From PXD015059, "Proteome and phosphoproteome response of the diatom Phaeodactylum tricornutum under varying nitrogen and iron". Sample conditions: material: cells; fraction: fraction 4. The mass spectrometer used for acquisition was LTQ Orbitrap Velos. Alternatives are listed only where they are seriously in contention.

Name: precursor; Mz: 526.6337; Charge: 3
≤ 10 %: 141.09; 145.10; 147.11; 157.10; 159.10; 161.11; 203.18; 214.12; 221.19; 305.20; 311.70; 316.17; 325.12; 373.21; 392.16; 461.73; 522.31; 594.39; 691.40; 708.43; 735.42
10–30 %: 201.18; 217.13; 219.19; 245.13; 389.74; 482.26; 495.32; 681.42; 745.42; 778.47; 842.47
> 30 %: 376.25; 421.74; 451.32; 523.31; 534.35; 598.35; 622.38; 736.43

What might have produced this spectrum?
[iTRAQ8plex]-AFVNPFM[Oxidation]K[iTRAQ8plex]
Match probability: 99%

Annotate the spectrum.
214.12 int VN | 217.13 int PF-CO | 245.13 int PF | 373.21 y3²⁺ | 376.25 b1 | 389.74 y4-CH4SO²⁺ | 392.16 int PFM[Oxidation] | 421.74 y4²⁺ | 451.32 y1 | 495.32 a2 | 523.31 b2 | 534.35 y2-CH4SO | 594.39 a3 | 598.35 y2 | 622.38 b3 | 681.42 y3-CH4SO | 708.43 a4 | 736.43 b4 | 745.42 y3 | 778.47 y4-CH4SO | 842.47 y4

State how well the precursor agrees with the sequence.
From the calculated m/z, 526.6372, an error of -6.6 ppm follows.

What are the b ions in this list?
b1, b2, b3 and b4.